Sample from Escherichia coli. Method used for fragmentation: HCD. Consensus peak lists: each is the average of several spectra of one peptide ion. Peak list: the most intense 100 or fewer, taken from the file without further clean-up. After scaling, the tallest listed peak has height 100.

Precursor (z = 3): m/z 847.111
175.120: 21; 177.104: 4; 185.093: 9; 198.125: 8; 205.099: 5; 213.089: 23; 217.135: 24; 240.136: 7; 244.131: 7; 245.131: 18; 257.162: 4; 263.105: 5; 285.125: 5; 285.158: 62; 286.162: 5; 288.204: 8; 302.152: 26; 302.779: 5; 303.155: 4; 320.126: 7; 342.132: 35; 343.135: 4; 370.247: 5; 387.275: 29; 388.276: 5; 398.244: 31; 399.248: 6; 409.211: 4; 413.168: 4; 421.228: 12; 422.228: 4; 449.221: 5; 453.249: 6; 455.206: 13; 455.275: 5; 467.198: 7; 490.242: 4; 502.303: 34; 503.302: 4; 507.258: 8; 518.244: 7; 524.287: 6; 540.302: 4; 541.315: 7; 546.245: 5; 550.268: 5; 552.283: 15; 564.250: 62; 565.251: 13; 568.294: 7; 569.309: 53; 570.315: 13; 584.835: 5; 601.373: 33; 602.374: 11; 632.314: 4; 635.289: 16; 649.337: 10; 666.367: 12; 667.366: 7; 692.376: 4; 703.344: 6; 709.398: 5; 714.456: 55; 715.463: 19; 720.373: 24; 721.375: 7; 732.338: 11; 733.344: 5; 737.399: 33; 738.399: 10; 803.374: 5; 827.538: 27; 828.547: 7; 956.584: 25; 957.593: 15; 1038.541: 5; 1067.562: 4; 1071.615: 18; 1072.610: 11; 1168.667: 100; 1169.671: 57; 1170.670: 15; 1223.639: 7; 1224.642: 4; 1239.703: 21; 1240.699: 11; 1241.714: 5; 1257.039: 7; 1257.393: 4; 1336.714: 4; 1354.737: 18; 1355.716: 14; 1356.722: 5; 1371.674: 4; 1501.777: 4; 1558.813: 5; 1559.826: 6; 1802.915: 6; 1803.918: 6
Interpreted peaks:
  175.120 y1 +R
  288.204 y2 +I
  387.275 y3 +V
  502.303 y4 +D
  601.373 y5 +V
  714.456 y6 +L
  827.538 y7 +I
  956.584 y8 +E
  1071.615 y9 +D
  1168.667 y10 +P
  584.835 y10++
  1239.703 y11 +A
  1354.737 y12 +D
  1501.777 y13 +F
  1558.813 y14 +G
  285.158 b2 +(+57.02)-LN
  398.244 b3 +I
  569.309 b5 +GN
  666.367 b6 +P
  737.399 b7 +A
  1038.541 b10 +PFG
  1371.674 b13 +FDA
  1336.714 y12-H2O
  552.283 b5-NH3
  649.337 b6-NH3
  720.373 b7-NH3
  257.162 a2
  370.247 a3
  541.315 a5
  709.398 a7
  177.104 internal FG-CO
  185.093 internal PD-CO
  205.099 internal FG
  213.089 internal PD
  217.135 internal PF-CO
  245.131 internal PF
  263.105 internal FD
  302.152 internal PFG
  320.126 internal GFD
  342.132 internal PDE
  413.168 internal APDE
  449.221 internal PFGF
  467.198 internal FGFD
  564.250 internal PFGFD
  568.294 internal PDEIL
  635.289 internal PFGFDA
  667.366 internal PDEILV
  286.162 b2 isotope
  303.155 internal PFG isotope
  343.135 internal PDE isotope
  388.276 y3 isotope
  399.248 b3 isotope
  503.302 y4 isotope
  565.251 internal PFGFD isotope
  570.315 b5 isotope
  602.374 y5 isotope
  715.463 y6 isotope
  721.375 b7-NH3 isotope
  738.399 b7 isotope
  828.547 y7 isotope
  957.593 y8 isotope
  1072.610 y9 isotope
  1169.671 y10 isotope
  1170.670 y10 2nd isotope
  1240.699 y11 isotope
  1241.714 y11 2nd isotope
  1559.826 y14 isotope
Best hit: (+57.02)-LNIGNPAPFGFDAPDEILVDVIR
Probability correct: 99%
Chemical formula: C116H179N29O35
Theoretical neutral mass: 2538.3118 Da
Species: Escherichia coli
Stretches of unproven order: L1-N2, G4-N5, P8-F9